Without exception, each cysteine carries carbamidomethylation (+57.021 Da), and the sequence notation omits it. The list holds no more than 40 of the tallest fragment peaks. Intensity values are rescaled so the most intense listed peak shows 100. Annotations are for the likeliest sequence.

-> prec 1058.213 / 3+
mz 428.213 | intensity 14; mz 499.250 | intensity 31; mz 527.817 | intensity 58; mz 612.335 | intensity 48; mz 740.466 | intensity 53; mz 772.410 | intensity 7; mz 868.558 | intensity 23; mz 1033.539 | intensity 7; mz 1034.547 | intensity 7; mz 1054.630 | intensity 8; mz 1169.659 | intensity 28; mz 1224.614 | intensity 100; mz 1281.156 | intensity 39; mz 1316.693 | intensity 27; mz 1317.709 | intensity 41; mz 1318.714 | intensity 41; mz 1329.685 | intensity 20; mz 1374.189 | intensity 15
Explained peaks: 740.466 is y6 | 868.558 is y7 +K | 1054.630 is y9 +AD | 527.817 is y9²⁺ | 1169.659 is y10 +N(+0.98) | 1329.685 is y11 +C | 772.410 is y13²⁺ +TL | 1224.614 is y22²⁺ | 1281.156 is y23²⁺ +I | 428.213 is b5 | 499.250 is b6 +A | 612.335 is b7 +L
Proposed peptides:
  AGDIAALIGMKDVTTGDTLCN(+0.98)ADKPIILER (0.90)
Calculated mass: 3171.6156 Da | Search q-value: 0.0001 | Neutral mass: 3171.617 Da | Order not shown by the fragments: A1-A5, G9-D17, T18-L19, A22-D23, P25-R30

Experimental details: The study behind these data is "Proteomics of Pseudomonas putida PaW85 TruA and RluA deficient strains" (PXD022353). The sample was taken from Pseudomonas putida KT2440. Experimental condition: strain: PaW85 (KT2440 isogenic); material: whole cells; genotype: wild type; medium: M9 glucose + casamino acids; time: mid-log phase. Peptides were generated by digestion with trypsin. Run on LTQ Orbitrap XL.